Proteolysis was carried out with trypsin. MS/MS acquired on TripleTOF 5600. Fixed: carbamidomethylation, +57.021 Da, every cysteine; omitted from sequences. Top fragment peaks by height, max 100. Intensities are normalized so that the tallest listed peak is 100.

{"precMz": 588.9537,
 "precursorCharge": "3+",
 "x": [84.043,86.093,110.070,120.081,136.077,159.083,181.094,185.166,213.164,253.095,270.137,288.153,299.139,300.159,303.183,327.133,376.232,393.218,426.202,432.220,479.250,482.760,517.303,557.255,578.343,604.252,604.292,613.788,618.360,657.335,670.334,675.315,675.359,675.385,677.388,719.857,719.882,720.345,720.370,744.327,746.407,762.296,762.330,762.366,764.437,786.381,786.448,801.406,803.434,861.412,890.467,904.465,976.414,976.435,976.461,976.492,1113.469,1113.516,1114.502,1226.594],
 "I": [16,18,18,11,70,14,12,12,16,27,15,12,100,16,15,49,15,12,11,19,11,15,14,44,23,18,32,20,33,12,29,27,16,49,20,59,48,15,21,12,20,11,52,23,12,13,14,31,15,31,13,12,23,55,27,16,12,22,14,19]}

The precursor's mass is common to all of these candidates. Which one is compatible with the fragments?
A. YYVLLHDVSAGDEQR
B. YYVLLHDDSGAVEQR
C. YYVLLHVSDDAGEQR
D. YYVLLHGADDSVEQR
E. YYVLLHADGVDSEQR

Best fit: A
Per candidate, the matched b and y ions number 15 for A, 13 for B, 12 for C, 11 for D and 11 for E.

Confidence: 99%
What each peak is:
mz,ion
84.043,imm E-H2O
110.070,imm H
136.077,imm Y
253.095,internal HD
299.139,a2
303.183,y2
327.133,b2
426.202,b3
432.220,y3
557.255,y10(2+)
613.788,y11(2+)
670.334,y12(2+)
675.315,y6
719.857,y13(2+)
744.327,y7-H2O
762.330,y7
801.406,y14(2+)
861.412,y8
904.465,b7
976.435,y9
1226.594,y11